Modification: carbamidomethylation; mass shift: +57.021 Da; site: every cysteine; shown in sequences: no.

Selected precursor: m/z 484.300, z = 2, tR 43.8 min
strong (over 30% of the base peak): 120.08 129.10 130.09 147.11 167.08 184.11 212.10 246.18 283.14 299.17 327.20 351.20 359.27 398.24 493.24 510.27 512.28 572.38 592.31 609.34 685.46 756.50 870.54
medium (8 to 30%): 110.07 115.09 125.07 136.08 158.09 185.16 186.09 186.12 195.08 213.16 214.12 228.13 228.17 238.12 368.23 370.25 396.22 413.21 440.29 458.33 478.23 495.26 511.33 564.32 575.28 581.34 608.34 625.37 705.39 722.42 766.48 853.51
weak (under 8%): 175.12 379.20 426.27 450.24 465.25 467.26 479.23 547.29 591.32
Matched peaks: 147.11: y1 +K | 246.18: y2 +V | 458.33: y4 +IV | 572.38: y5 +N | 685.46: y6 +L | 756.50: y7 +A | 870.54: y8 +N | 212.10: b2 +PN | 283.14: b3 +A | 396.22: b4 +L | 510.27: b5 +N | 722.42: b7 +IV | 129.10: y1-H2O | 130.09: y1-NH3 | 228.17: y2-H2O | 853.51: y8-NH3 | 195.08: b2-NH3 | 379.20: b4-NH3 | 493.24: b5-NH3 | 705.39: b7-NH3 | 184.11: a2 | 368.23: a4 | 158.09: internal NA-CO | 185.16: internal IV-CO | 186.09: internal NA | 213.16: internal IV | 228.13: internal LN | 299.17: internal NAL | 327.20: internal NIV | 413.21: internal NALN | 426.27: internal NIVV | 440.29: internal LNIV
Likeliest peptide: PNALNIVVK
Reliability: moderate, 70%
Close rivals: PNALNVIVK - very low, 30%

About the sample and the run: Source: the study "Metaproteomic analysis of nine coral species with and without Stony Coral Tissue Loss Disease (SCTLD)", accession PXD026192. Recorded for this sample: organism: Dichocoenia stokesii; material: coral nubbin (tissue with skeleton). The digestion used trypsin. Instrument: Orbitrap Fusion Lumos.